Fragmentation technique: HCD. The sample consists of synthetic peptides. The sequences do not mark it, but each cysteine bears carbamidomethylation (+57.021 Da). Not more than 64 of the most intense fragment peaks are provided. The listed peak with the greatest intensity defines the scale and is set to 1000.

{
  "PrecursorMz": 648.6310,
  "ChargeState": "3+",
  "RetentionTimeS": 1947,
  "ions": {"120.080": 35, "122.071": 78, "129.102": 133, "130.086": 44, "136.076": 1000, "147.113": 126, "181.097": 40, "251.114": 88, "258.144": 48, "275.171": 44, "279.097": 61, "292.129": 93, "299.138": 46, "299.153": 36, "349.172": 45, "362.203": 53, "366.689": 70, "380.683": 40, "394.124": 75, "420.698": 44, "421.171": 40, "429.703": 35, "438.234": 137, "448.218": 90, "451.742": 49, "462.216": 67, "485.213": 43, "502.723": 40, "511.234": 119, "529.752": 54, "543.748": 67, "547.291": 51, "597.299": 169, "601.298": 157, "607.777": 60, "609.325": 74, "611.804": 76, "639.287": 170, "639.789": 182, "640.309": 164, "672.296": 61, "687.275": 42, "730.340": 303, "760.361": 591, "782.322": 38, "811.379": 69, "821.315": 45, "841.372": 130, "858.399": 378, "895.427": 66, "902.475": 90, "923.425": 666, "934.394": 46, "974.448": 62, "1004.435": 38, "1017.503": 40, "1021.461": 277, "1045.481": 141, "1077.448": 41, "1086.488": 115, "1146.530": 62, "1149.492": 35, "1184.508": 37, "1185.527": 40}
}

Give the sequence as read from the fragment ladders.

From precursor m/z 648.6310 and charge 3+, the neutral mass comes to 1942.871 Da.

From the C-terminus, the y series, with water plus one proton (19.018) as its origin:
y1 147.113: +128.095 = K
y2 275.171: +128.058 = Q
y3 438.234: +163.063 = Y
y4 601.298: +163.064 = Y
y5 730.340: +129.042 = E
y6 858.399: +128.059 = Q
y7 1021.461: +163.062 = Y
From the last y ion up to MH+: 922.42 = a stretch that the mass alone does not identify

Beginning at a proton (1.007), read the b ions from the N-terminus:
b(n) 597.299: +596.292 = a stretch that the mass alone does not identify
b(n) 760.361: +163.062 = Y
b(n) 923.425: +163.064 = Y
b(n) 1086.488: +163.063 = Y

Result: [596.292]YYYQEYYQK, incomplete where a mass is shown.

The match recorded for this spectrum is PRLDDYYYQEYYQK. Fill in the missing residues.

PRLDD weighs 596.292, for the gap of 596.292.
The whole peptide comes to 1942.874 Da, against 1942.871 measured.

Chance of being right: 0.99
Peak identities:
imm. Y	136.076
b7	923.425
b6	760.361
y6	858.399
y5	730.340
y7	1021.461
b5	597.299
y4	601.298
y3	438.234
y1-H2O	129.102
y6-NH3	841.372
y1	147.113
y7 2+	511.234
b8	1086.488
internal YQ	292.129
internal DDY	394.124
b7 2+	462.216
b8 2+	543.748
a7	895.427
internal DY	279.097
b10 2+	672.296
b9 2+	607.777
y2-NH3	258.144
y1-NH3	130.086
y2	275.171
y6-H2O 2+	420.698
y7-NH3 2+	502.723
b6 2+	380.683
internal YQE	421.171
y7-NH3	1004.435
b5 2+	299.153
y6 2+	429.703